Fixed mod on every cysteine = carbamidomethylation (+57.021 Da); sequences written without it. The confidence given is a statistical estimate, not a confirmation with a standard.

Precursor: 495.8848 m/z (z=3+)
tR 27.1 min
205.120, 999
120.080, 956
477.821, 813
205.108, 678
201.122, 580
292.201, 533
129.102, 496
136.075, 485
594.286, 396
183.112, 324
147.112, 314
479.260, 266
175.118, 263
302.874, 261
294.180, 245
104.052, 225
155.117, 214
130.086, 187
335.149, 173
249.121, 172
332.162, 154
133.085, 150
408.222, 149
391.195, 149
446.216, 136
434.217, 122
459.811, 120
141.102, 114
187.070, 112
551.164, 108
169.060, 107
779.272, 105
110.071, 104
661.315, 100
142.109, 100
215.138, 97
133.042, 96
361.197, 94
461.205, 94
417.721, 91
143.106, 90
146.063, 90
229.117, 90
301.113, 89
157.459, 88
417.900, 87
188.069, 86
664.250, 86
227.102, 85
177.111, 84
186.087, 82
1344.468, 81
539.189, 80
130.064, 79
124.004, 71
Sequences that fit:
* LSAPELDIDANFK with an iron(III) ion in place of three protons (+52.911 Da); the site is not settled	0.90
From protein: Titin (Ttn, A2ASS6) | Protein's organism: Mus musculus
Explained peaks: Imm-F at 120.080, y1-H2O at 129.102, y1-NH3 at 130.086, y1 at 147.112, b2-H2O at 183.112, b2 at 201.122, y2 at 294.180, internal DAN at 301.113, y3-NH3 at 391.195, y3 at 408.222, y4 at 479.260, b5 at 551.164, y5 at 594.286, b6 at 664.250, b7 at 779.272

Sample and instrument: Origin (species): Mus musculus. Recorded for this sample: genotype: wild type; treatment: anti-DBT antibody pull-down. Proteins were digested with trypsin. Instrument used: Q Exactive. Fragmentation used: HCD.